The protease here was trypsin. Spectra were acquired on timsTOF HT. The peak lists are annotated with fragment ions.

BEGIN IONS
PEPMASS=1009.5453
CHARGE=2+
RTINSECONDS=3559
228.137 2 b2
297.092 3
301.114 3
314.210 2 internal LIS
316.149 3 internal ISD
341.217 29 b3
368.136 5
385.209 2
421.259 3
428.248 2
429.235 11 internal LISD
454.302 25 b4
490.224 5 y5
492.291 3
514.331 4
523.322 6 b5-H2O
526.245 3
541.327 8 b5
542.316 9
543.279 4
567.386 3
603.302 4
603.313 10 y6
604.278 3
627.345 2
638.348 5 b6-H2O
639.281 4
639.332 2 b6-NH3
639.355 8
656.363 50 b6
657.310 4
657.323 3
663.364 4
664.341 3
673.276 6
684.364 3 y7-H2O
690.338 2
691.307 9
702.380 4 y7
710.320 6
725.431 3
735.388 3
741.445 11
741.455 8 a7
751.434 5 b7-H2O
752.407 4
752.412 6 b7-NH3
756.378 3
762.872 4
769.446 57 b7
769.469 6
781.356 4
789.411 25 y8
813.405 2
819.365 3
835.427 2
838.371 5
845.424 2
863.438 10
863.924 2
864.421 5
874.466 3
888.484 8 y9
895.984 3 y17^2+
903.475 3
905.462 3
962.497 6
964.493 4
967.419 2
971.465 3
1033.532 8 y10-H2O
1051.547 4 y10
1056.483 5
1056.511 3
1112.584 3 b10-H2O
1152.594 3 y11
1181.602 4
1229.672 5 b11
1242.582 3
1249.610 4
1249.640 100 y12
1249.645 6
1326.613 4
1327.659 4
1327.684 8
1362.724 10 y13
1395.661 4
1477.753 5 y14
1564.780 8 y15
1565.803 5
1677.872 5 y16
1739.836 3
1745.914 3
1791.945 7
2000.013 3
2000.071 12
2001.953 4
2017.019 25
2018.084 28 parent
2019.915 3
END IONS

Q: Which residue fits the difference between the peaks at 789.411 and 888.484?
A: Gap: 99.073 | Match: valine (V) | Residue mass: 99.068

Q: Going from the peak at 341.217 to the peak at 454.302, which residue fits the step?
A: Difference 113.085, in line with leucine or isoleucine (L/I) (residue mass 113.084).

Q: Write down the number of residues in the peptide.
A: 19 residues in total.

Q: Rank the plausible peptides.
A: NILISDIPTYVSVLNDGGK
Probability correct: 0.99
Another precursor seems to contribute: NDAYQVFFAVEANGAFVR, charge 2, m/z 1009.49; its peaks: b3 301.114; y3 421.259; y4 492.291; b6 691.307; b7 838.371; y8 863.438; b9 1056.483; y12 1327.684